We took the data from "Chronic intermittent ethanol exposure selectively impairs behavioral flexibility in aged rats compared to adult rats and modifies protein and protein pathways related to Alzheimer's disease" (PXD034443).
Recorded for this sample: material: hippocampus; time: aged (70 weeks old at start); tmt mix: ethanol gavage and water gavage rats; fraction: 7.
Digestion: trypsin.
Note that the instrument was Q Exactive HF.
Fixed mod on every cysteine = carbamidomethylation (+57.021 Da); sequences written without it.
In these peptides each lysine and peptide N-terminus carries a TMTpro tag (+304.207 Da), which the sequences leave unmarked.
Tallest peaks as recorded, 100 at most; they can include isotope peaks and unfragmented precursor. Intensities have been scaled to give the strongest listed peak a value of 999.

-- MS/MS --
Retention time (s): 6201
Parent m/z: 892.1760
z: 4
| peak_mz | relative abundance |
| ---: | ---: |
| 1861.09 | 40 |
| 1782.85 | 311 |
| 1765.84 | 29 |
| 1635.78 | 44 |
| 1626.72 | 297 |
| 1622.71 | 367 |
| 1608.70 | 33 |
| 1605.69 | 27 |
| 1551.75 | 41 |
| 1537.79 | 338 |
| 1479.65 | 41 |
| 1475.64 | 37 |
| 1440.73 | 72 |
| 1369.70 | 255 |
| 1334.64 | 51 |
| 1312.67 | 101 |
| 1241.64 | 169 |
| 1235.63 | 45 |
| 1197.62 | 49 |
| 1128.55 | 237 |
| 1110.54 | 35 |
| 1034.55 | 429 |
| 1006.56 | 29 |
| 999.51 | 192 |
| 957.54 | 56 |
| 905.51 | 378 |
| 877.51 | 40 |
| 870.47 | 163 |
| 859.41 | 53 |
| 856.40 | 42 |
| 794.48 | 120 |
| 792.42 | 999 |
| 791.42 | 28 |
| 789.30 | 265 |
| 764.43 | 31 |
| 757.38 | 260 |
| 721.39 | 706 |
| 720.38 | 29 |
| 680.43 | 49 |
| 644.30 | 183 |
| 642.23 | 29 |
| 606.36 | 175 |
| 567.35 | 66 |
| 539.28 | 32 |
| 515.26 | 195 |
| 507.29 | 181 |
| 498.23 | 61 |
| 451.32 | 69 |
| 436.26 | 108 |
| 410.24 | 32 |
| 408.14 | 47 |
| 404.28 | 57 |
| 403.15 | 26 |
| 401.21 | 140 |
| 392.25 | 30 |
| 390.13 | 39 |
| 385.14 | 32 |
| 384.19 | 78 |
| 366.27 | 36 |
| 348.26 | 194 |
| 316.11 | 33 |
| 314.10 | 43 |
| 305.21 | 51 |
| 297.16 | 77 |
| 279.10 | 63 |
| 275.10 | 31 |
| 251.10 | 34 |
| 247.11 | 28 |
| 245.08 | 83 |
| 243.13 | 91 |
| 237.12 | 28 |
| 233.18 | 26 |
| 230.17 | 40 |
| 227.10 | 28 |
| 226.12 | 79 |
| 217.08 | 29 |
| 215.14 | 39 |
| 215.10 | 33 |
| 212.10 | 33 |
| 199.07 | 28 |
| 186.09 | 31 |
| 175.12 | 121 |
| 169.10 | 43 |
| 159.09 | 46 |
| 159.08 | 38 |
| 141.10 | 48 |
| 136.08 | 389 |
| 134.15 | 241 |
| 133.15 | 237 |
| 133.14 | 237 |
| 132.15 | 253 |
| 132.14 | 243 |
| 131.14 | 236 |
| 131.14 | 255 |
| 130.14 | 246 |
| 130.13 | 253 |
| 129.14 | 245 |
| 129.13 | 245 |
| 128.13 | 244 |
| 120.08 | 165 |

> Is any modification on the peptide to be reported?
Nope.

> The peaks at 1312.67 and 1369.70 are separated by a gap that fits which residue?
The interval measures 57.03 and matches glycine (G), residue mass 57.02.

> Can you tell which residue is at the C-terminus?
Arginine (R)

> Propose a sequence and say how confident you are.
MAVDALEYDESAEDANPAGALEEILENPER
Chance of being right: 0.99

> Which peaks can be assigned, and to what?
128.13 [tag reporter]; 129.13 [tag reporter]; 129.14 [tag reporter]; 130.13 [tag reporter]; 130.14 [tag reporter]; 131.14 [tag reporter]; 131.14 [tag reporter]; 132.14 [tag reporter]; 132.15 [tag reporter]; 133.14 [tag reporter]; 133.15 [tag reporter]; 134.15 [tag reporter]; 136.08 [imm(Y)]; 141.10 [int(PA-CO)]; 159.08 [int(SA)]; 169.10 [int(PA)]; 175.12 [y1+]; 186.09 [int(AN)]; 199.07 [int(ES-H2O)]; 212.10 [int(NP)]; 215.10 [int(VD)]; 215.14 [int(LE-CO)]; 217.08 [int(ES)]; 226.12 [int(PAG)]; 227.10 [int(PE)]; 243.13 [int(LE)]; 245.08 [int(DE)]; 279.10 [int(YD)]; 297.16 [int(PAGA)]; 305.21 [tag ion]; 316.11 [int(AED)]; 384.19 [y3-NH3+]; 390.13 [int(EYD-H2O)]; 401.21 [y3+]; 403.15 [int(DESA)]; 408.14 [int(EYD)]; 410.24 [int(PAGAL)]; 436.26 [b1+]; 498.23 [y4-NH3+]; 507.29 [b2+]; 515.26 [y4+]; 539.28 [int(PAGALE)]; 606.36 [b3+]; 644.30 [y5+]; 721.39 [b4+]; 757.38 [y6+]; 764.43 [a5+]; 792.42 [b5+]; 870.47 [y7+]; 877.51 [a6+]; 905.51 [b6+]; 999.51 [y8+]; 1006.56 [a7+]; 1034.55 [b7+]; 1110.54 [y9-H2O+]; 1128.55 [y9+]; 1197.62 [b8+]; 1241.64 [y10+]; 1312.67 [y11+]; 1369.70 [y12+]; 1440.73 [y13+]; 1537.79 [y14+]

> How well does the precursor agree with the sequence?
Computed m/z 892.1757, giving +0.3 ppm error.

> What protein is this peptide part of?
SPT6 homolog, histone chaperone and transcription elongation factor (Supt6h, F1LR36), residues 1069 to 1098; the same sequence is also encoded elsewhere (other genes: 1).